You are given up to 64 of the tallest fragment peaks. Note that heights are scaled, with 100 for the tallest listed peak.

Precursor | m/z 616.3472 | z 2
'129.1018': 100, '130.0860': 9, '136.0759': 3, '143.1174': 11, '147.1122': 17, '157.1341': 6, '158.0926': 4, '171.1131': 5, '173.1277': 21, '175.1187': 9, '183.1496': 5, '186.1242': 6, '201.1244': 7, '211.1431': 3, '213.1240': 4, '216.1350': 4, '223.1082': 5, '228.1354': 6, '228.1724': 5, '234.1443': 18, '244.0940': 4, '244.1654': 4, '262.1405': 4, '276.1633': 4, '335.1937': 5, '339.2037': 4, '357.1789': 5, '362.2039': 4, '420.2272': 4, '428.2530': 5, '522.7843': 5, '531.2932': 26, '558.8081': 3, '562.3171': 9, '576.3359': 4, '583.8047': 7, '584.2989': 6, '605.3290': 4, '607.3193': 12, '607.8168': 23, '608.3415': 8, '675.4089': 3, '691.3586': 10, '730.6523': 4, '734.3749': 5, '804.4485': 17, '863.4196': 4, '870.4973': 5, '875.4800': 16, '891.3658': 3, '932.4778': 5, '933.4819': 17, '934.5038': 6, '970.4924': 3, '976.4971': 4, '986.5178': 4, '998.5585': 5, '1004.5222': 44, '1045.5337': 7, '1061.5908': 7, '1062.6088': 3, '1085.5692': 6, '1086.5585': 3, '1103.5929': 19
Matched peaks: 147.1122 [y1 +K], 234.1443 [y2 +S], 362.2039 [y3 +Q], 562.3171 [y5 +SL], 691.3586 [y6 +E], 804.4485 [y7 +L], 875.4800 [y8 +A], 1004.5222 [y9 +E], 1103.5929 [y10 +V], 228.1724 [b2 +KV], 428.2530 [b4 +EA], 870.4973 [b8], 998.5585 [b9 +Q], 1085.5692 [b10 +S], 129.1018 [y1-H2O], 130.0860 [y1-NH3], 216.1350 [y2-H2O], 986.5178 [y9-H2O], 1086.5585 [y10-NH3], 211.1431 [b2-NH3], 339.2037 [b3-H2O]
Suggested sequence: KVEALESLQSK, 99%
Mods: none; Chemical formula: C53H94N14O19; Intensity explained: 51%; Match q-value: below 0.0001; Stretches of unproven order: S7-L8

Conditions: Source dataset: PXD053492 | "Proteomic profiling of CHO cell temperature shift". organism=Cricetulus griseus. Sample details: strain: CHO-K1 (monoclonal antibody producing); material: cells; medium: SFM-II; treatment: temperature shift to 31 °C. The digesting enzyme was trypsin. Tandem mass spectra were obtained on Orbitrap Eclipse by means of HCD fragmentation.